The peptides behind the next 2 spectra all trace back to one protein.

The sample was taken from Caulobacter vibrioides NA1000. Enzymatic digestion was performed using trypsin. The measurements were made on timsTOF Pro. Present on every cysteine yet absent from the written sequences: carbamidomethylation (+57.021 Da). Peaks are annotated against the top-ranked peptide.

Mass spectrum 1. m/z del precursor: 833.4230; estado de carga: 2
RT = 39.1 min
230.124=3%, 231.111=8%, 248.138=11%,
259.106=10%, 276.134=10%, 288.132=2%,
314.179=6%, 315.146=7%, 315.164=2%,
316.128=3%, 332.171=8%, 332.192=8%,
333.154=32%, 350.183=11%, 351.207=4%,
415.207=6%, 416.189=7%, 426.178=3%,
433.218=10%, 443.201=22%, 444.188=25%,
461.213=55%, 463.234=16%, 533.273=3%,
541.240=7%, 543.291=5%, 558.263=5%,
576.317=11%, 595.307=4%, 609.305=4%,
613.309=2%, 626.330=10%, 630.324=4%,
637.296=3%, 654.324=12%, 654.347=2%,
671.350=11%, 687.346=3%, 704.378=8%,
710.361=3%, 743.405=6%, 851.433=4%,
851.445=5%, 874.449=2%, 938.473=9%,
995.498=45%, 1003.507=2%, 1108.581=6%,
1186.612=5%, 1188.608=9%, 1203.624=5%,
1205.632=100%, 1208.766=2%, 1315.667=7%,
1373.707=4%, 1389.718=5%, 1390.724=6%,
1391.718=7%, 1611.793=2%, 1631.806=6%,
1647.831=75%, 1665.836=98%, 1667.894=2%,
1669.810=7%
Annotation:
332.192,y3 +QGK
463.234,y4 +M
576.317,y5 +L
704.378,y6 +Q
851.445,y7 +F
938.473,y8 +S
995.498,y9 +G
1108.581,y10 +I
1205.632,y11 +P
1390.724,y13 +GQ
276.134,b2 +QF
333.154,b3 +G
461.213,b4 +Q
558.263,b5 +P
671.350,b6 +I
1203.624,b11
315.164,y3-NH3
687.346,y6-NH3
1188.608,y11-NH3
1315.667,y12-H2O
259.106,b2-NH3
315.146,b3-H2O
316.128,b3-NH3
443.201,b4-H2O
444.188,b4-NH3
541.240,b5-NH3
654.324,b6-NH3
710.361,b7-H2O
248.138,a2
433.218,a4
1665.836,precursor
630.324,int PIGSFQ
1391.718,y13 M+1
Peptide matches:
- QFGQPIGSFQLMQGK, probability 0.99

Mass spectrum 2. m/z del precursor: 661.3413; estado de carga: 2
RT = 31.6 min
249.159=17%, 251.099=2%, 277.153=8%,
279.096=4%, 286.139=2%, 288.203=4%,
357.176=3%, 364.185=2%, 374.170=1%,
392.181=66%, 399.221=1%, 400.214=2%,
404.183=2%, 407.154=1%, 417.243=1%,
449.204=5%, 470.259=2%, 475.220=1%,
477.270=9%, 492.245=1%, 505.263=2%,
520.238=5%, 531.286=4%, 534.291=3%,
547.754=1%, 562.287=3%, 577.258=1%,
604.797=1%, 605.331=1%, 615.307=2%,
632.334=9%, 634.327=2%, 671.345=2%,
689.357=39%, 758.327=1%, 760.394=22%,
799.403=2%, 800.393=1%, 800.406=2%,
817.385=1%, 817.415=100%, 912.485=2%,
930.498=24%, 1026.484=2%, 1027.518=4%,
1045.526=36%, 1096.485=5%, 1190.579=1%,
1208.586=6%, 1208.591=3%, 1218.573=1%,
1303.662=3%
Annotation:
288.203,y2 +IR
417.243,y3 +E
531.286,y4 +N
632.334,y5 +T
689.357,y6 +G
760.394,y7 +A
817.415,y8 +G
930.498,y9 +I
1045.526,y10 +D
1208.591,y11 +Y
604.797,y11++
277.153,b2 +LY
392.181,b3 +D
505.263,b4 +I
562.287,b5 +G
400.214,y3-NH3
671.345,y6-H2O
799.403,y8-H2O
800.393,y8-NH3
912.485,y9-H2O
1027.518,y10-H2O
1190.579,y11-H2O
374.170,b3-H2O
615.307,b6-H2O
249.159,a2
364.185,a3
477.270,a4
534.291,a5
279.096,int YD
286.139,int DIG
357.176,int NEI
449.204,int YDIG
Peptide matches:
- LYDIGAGTNEIR, probability 0.99

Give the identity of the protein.
Isovaleryl-CoA dehydrogenase, mitochondrial (CCNA_02254, A0A0H3C9D3).

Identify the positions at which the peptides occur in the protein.
QFGQPIGSFQLMQGK (276-290), LYDIGAGTNEIR (364-375).

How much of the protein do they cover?
27 of 386 residues; coverage 7%.